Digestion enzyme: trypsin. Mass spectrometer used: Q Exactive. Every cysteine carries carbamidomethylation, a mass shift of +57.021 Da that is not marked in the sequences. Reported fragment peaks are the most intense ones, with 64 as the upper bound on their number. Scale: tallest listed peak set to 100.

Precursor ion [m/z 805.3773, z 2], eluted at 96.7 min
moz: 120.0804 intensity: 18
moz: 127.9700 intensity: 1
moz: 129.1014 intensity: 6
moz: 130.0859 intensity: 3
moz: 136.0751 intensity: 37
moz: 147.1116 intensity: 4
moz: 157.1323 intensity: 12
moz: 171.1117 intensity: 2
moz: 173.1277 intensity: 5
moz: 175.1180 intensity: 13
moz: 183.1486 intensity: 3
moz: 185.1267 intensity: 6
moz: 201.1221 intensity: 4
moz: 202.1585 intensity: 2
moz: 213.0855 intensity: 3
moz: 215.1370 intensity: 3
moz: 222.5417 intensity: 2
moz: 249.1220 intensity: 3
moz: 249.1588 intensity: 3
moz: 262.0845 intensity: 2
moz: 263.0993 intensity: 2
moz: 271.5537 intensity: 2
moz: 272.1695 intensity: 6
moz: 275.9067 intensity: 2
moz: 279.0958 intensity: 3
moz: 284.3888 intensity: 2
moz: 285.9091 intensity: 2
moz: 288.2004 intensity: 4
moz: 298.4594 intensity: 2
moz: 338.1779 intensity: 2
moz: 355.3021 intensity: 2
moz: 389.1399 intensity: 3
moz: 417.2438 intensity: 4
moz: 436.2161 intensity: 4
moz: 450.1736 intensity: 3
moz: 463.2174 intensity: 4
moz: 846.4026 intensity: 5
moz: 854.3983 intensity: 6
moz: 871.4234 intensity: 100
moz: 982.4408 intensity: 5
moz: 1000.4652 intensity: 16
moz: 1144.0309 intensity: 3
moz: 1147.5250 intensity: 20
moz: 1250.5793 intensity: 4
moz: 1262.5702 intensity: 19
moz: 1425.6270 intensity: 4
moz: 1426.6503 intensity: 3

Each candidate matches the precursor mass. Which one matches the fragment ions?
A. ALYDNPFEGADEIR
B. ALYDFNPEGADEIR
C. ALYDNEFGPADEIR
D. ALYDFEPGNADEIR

Answer: D
In terms of matched b and y ions, the counts are 8 for A, 9 for B, 8 for C and 11 for D.

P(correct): 0.99
Fragment matches: 120.0804 imm. F, 136.0751 imm. Y, 157.1323 a2, 175.1180 y1, 185.1267 b2, 263.0993 DF internal, 279.0958 YD internal, 288.2004 y2, 417.2438 y3, 436.2161 y8^2, 463.2174 b4, 854.3983 y8-17, 871.4234 y8, 1000.4652 y9, 1147.5250 y10, 1262.5702 y11, 1425.6270 y12